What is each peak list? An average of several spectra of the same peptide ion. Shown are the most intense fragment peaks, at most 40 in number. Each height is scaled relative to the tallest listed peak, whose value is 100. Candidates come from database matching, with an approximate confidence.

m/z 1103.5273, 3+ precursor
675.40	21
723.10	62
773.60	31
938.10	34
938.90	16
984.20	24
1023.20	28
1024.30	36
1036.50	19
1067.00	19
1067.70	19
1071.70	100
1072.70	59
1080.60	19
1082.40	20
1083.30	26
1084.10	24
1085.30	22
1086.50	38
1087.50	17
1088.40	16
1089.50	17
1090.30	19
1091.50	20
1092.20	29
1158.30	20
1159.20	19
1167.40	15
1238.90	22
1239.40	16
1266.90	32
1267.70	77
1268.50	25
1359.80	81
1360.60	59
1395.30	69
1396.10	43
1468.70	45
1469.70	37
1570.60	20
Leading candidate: TTGLFAGQGC(+57.02)SSPGLSLETPGIMGWKPSDSNR
Probability: 90%
Elemental formula: C141H222N40O48S2; Calculated mass: 3307.5602 Da
Peak labels:
675.40: y6
723.10: y13(2+)
773.60: y14(2+)
938.10: y17(2+)
1023.20: y19(2+)
1036.50: y30(3+)
1067.00: b22(2+)
1071.70: y20(2+)
1080.60: b11
1167.40: b12
1238.90: y23(2+)
1266.90: y24(2+)
1359.80: y26(2+)
1395.30: y27(2+)
1468.70: y28(2+)

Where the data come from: Derived from Rattus norvegicus. Peptide fragmentation: CID. Fragment tolerance: 0.5 m/z.